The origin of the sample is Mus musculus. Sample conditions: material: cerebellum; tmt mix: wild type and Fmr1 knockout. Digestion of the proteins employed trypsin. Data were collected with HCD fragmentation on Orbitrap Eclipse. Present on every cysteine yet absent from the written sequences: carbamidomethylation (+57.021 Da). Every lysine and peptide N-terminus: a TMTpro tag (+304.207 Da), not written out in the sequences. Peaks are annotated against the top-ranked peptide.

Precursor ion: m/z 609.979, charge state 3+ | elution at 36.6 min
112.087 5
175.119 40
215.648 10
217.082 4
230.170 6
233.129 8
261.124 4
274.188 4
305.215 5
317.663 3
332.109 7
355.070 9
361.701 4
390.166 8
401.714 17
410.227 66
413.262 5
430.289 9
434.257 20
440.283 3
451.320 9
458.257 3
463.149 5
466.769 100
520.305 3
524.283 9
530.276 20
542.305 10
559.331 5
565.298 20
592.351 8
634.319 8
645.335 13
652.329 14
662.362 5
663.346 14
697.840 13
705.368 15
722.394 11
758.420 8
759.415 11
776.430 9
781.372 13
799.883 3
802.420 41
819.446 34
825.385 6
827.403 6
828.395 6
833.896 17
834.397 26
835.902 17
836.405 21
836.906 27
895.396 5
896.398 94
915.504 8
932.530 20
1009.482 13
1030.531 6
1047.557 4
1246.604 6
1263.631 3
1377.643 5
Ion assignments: 112.087 (imm. R-NH3); 175.119 (y1+); 215.648 (y3++); 217.082 (int(SE)); 233.129 (int(PY-CO)); 261.124 (int(PY)); 305.215 (intact tag); 332.109 (int(SED)); 361.701 (y5++); 390.166 (int(PYE)); 401.714 (y6-NH3++); 410.227 (y6++); 413.262 (y3-NH3+); 430.289 (y3+); 434.257 (b1+); 458.257 (y7-NH3++); 463.149 (int(MSED)); 466.769 (y7++); 524.283 (y8++); 542.305 (y4-NH3+); 559.331 (y4+); 565.298 (b2+); 634.319 (b3-H2O+); 645.335 (int(PYEVR)); 652.329 (b3+); 697.840 (y11++); 705.368 (y5-NH3+); 722.394 (y5+); 781.372 (b4+); 802.420 (y6-NH3+); 819.446 (y6+); 827.403 (b11++); 896.398 (b5+); 915.504 (y7-NH3+); 932.530 (y7+); 1009.482 (b6+); 1030.531 (y8-NH3+); 1047.557 (y8+); 1246.604 (y10-NH3+); 1263.631 (y10+); 1377.643 (y11-NH3+)
Peptide: EMSEDLPYEVRR
Assignment confidence: 0.99
Alternative assignments: nothing close
Mods: only the fixed ones
Calculated monoisotopic mass: 1826.9157 Da
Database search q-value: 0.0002
Protein match: Aspartoacylase (Aspa, Q8R3P0)
Measured neutral mass: 1826.915 Da
Residues the ladder does not order: V10-R11